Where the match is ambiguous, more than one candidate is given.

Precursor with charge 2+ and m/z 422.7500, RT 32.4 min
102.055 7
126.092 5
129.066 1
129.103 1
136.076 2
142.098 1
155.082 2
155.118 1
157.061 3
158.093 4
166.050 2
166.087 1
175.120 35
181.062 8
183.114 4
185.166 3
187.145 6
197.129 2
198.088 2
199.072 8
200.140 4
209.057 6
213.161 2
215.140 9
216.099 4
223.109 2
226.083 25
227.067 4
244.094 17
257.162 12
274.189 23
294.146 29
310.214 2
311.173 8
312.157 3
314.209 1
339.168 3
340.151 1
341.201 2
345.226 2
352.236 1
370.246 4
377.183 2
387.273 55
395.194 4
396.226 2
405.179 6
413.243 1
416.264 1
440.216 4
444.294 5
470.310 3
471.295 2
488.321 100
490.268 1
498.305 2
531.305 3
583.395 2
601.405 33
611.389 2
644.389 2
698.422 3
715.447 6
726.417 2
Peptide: ENITLVR, very high, 99%
Elemental formula: C36H65N11O12 | Intensity explained: 74% | Bond coverage: 6 of 6 | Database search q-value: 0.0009 | Source protein: L-2-aminoadipate reductase (LYS2, P07702) | Precursor neutral mass: 843.485 Da | Order not fixed by the main ion series: none
Peak labels:
102.055 7 a1
126.092 5 none
129.066 1 none
129.103 1 none
136.076 2 none
142.098 1 none
155.082 2 none
155.118 1 none
157.061 3 none
158.093 4 y1-NH3
166.050 2 none
166.087 1 none
175.120 35 y1
181.062 8 none
183.114 4 none
185.166 3 int(LV-CO)
187.145 6 int(IT-CO)
197.129 2 int(IT-H2O)
198.088 2 none
199.072 8 none
200.140 4 none
209.057 6 none
213.161 2 int(LV)
215.140 9 int(IT)
216.099 4 a2
223.109 2 none
226.083 25 b2-H2O
227.067 4 b2-NH3
244.094 17 b2
257.162 12 y2-NH3
274.189 23 y2
294.146 29 none
310.214 2 none
311.173 8 none
312.157 3 none
314.209 1 int(TLV)
339.168 3 b3-H2O
340.151 1 b3-NH3
341.201 2 none
345.226 2 none
352.236 1 none
370.246 4 y3-NH3
377.183 2 none
387.273 55 y3
395.194 4 none
396.226 2 none
405.179 6 none
413.243 1 none
416.264 1 none
440.216 4 b4-H2O
444.294 5 none
470.310 3 y4-H2O
471.295 2 y4-NH3
488.321 100 y4
490.268 1 none
498.305 2 none
531.305 3 none
583.395 2 y5-H2O
601.405 33 y5
611.389 2 none
644.389 2 none
698.422 3 y6-NH3
715.447 6 y6
726.417 2 none

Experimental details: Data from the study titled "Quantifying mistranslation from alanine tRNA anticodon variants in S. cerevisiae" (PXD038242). Sample source (organism): Saccharomyces cerevisiae. Sample details: material: cells; medium: medium lacking leucine and uracil. Protein cleavage by trypsin. These are HCD spectra acquired on Orbitrap Eclipse.